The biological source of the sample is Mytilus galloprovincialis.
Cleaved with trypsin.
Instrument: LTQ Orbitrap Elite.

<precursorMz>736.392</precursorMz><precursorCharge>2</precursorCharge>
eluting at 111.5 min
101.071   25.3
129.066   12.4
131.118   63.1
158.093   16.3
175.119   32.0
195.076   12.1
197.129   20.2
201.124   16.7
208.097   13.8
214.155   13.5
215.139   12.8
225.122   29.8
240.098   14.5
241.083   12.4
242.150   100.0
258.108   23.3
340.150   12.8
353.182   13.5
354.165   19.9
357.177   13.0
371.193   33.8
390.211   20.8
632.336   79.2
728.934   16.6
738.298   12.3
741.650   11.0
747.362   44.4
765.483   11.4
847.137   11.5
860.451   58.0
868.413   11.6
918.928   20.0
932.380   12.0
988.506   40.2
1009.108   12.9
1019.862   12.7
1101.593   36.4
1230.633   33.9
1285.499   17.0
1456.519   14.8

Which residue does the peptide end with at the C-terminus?
R (arginine).

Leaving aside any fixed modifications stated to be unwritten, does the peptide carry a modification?
No, none.

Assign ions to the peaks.
175.119: y1, 390.211: y3, 632.336: y5, 747.362: y6, 860.451: y7, 988.506: y8, 1101.593: y9, 1230.633: y10, 242.150: b2, 371.193: b3, 158.093: y1-NH3, 225.122: b2-NH3, 353.182: b3-H2O, 354.165: b3-NH3, 214.155: a2, 240.098: QE-H2O internal, 258.108: QE internal, 357.177: QID internal, 101.071: immonium Q

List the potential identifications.
LQELQIDLEQSR, 0.99

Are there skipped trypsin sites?
None.

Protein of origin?
Ribosome-binding protein 1 (MGAL_10B058790, A0A8B6CZE9), residues 558 to 569.